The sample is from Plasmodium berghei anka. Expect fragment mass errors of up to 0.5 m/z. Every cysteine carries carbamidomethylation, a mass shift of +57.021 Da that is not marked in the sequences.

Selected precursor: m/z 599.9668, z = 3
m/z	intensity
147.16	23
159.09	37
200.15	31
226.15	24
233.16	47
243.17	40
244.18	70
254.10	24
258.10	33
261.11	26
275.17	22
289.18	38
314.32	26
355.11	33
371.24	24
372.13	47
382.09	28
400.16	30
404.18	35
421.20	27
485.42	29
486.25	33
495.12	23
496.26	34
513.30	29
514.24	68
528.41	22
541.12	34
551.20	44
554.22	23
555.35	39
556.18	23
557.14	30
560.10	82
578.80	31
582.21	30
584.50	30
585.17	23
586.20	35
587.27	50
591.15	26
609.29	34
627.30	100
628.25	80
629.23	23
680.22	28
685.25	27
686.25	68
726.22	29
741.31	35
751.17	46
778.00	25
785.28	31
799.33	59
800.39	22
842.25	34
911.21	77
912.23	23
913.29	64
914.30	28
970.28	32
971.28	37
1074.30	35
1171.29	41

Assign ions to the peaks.
147.16: y1 | 275.17: y2 | 404.18: y3 | 551.20: y4 | 680.22: y5 | 751.17: y6 | 911.21: y7 | 1074.30: y8 | 1171.29: y9 | 586.20: y9 2+ | 842.25: y14 2+ | 243.17: b2 | 514.24: b5 | 627.30: b6 | 314.32: b6 2+ | 560.10: b10 2+ | 226.15: b2-NH3 | 912.23: y7 isotope

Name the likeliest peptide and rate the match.
NKGTIIPYCAEFEQK
Probability: 99%
Not ruled out: n/a

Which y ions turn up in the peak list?
y1, y2, y3, y4, y5, y6, y7, y8, y9 and y14.